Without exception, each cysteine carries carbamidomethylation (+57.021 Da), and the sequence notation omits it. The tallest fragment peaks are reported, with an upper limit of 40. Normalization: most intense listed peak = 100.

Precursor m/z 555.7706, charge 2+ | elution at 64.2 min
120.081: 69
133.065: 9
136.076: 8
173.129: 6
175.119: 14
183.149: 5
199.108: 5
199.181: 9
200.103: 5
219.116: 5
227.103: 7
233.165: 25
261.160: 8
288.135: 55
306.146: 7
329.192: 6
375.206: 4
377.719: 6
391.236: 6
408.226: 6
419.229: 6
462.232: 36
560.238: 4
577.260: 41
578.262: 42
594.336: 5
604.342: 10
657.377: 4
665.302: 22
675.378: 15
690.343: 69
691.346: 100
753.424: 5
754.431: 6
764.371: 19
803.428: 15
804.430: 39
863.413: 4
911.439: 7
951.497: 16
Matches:
- AGAFVNW[Trp->Kynurenin]EGR: doubtful
Ions assigned: 175.119 y1, 665.302 y5, 764.371 y6, 911.439 y7, 200.103 b3, 120.081 immonium F

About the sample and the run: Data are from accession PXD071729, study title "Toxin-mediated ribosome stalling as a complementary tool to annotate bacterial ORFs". The specimen is from Mycobacterium tuberculosis H37Rv. Protein digestion was performed with trypsin. Instrument used: Orbitrap Eclipse.